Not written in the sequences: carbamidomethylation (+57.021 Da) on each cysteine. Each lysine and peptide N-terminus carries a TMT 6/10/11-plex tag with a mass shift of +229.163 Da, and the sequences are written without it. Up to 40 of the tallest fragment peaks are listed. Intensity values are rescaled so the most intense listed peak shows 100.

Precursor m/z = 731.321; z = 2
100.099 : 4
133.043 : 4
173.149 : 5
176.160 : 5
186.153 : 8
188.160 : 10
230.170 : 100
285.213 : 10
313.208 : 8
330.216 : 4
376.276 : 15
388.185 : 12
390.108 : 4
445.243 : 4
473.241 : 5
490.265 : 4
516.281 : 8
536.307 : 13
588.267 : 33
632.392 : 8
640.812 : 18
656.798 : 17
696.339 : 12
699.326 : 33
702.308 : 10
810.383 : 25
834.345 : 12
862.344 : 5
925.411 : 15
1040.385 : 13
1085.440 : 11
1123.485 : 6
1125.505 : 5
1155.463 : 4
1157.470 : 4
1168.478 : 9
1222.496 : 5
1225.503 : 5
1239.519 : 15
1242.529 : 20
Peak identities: y1 376.276; y2 536.307; y3 696.339; y4 810.383; y5 925.411; y6 1085.440; b2-CH4SO 473.241; b3-CH4SO 588.267; b4-CH4SO 702.308; b5-CH4SO 862.344; prec-CH4SO^2+ 699.326; immonium C(cam) 133.043; intact tag 230.170
Peptide candidates:
1) M(+15.99)CDNCCK - 0.99
Molecular formula: C50[13C]8H98N14[15N]2O19S4
Explained intensity: 55%
Backbone bonds with an ion: 6 of 6
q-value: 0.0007
Neutral mass: 1460.627 Da
Residues whose order the peaks leave open: none

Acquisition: Source species: Homo sapiens. Recorded for this sample: material: secretome (cell culture supernatant). Enzyme: trypsin. Instrument used: Q Exactive.